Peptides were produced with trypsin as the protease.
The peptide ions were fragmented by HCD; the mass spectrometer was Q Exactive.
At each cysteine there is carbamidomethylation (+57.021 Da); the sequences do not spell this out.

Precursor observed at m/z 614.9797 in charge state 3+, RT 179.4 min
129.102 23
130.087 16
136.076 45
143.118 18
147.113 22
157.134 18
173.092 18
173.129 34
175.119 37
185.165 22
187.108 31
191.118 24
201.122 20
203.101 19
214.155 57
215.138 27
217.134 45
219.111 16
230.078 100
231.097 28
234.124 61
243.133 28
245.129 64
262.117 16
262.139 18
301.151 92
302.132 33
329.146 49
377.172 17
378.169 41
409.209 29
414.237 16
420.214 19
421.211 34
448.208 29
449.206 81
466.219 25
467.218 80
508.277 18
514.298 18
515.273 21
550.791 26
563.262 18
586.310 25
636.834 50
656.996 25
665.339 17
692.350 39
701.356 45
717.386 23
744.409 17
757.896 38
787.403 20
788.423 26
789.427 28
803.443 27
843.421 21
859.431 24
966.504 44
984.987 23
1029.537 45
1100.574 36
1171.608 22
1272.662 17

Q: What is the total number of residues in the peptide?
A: 18 amino acid residues.

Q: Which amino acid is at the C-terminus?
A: It is lysine (K).

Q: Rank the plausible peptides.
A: {"GGDVIETAAGLDHVVFDK": "99%"}

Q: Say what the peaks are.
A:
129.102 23 y1-H2O
130.087 16 y1-NH3
136.076 45 ?
143.118 18 ?
147.113 22 y1
157.134 18 ?
173.092 18 ?
173.129 34 ?
175.119 37 ?
185.165 22 ?
187.108 31 ?
191.118 24 ?
201.122 20 ?
203.101 19 ?
214.155 57 ?
215.138 27 ?
217.134 45 ?
219.111 16 ?
230.078 100 b3
231.097 28 ?
234.124 61 ?
243.133 28 ?
245.129 64 ?
262.117 16 ?
262.139 18 y2
301.151 92 a4
302.132 33 ?
329.146 49 b4
377.172 17 ?
378.169 41 ?
409.209 29 y3
414.237 16 ?
420.214 19 ?
421.211 34 y7-H2O++
448.208 29 ?
449.206 81 ?
466.219 25 ?
467.218 80 ?
508.277 18 y4
514.298 18 ?
515.273 21 y9++
550.791 26 y10++
563.262 18 ?
586.310 25 y11++
636.834 50 y12++
656.996 25 ?
665.339 17 ?
692.350 39 y13-H2O++
701.356 45 y13++
717.386 23 ?
744.409 17 y6
757.896 38 y14++
787.403 20 ?
788.423 26 ?
789.427 28 ?
803.443 27 ?
843.421 21 ?
859.431 24 y7
966.504 44 ?
984.987 23 ?
1029.537 45 y9
1100.574 36 y10
1171.608 22 y11
1272.662 17 y12